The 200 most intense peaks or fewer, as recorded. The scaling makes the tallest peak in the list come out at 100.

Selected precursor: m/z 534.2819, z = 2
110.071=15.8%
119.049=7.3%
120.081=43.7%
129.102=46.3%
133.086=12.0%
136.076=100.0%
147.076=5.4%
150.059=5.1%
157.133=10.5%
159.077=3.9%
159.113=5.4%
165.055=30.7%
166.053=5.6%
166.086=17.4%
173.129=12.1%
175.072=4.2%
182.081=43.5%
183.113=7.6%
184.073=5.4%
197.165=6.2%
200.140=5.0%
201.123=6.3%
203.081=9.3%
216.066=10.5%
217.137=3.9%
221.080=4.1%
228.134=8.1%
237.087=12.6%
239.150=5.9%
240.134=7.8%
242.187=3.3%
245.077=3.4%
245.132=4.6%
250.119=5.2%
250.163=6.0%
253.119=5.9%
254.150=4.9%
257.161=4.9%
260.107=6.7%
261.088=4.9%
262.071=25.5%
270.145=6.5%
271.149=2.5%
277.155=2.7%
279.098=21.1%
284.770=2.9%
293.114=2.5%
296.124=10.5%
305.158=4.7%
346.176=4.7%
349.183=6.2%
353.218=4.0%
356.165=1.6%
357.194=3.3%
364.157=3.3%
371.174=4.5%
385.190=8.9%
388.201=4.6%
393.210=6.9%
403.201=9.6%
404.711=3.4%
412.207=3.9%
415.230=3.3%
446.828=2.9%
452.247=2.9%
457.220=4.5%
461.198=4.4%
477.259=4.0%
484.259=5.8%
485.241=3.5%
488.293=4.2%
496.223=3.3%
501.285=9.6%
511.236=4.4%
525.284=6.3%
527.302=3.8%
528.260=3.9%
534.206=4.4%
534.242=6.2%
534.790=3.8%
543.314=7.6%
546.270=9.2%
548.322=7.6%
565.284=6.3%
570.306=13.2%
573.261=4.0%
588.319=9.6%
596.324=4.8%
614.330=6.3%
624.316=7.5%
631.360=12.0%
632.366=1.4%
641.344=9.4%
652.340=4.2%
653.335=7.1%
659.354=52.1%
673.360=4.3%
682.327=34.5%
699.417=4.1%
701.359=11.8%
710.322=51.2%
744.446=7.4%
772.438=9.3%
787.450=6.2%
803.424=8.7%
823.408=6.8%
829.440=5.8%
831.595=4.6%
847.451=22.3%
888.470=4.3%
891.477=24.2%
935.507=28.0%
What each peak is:
136.076	imm Y
182.081	y1+
239.150	b2-H2O+
240.134	b2-NH3+
257.161	b2+
279.098	y2-NH3+
296.124	y2+
371.174	b3-NH3+
388.201	b3+
403.201	internal-MLSA
484.259	b4-NH3+
501.285	b4+
570.306	b5-H2O+
588.319	b5+
631.360	a6+
632.366	a6+ iso1
641.344	b6-H2O+
659.354	b6+
744.446	a7+
772.438	b7+
Best match: KQMLSALNY (near certain)
Modified residues: none; Molecular formula: C47H78N12O14S; Error: +1.1 ppm; Protein: Protein mono-ADP-ribosyltransferase PARP14 (PARP14, Q460N5); Residues the ladder does not order: K1-Q2

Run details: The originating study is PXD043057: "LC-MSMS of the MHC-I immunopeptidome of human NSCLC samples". Biological source: Homo sapiens. Conditions of this sample: material: lung tumor tissue; clinical group: non-small cell lung carcinoma; extract: MHC class I immunoprecipitation (W6/32), eluted peptides. The peptides were not produced by a protease digestion step. The experiment used orbitrap as its mass spectrometer.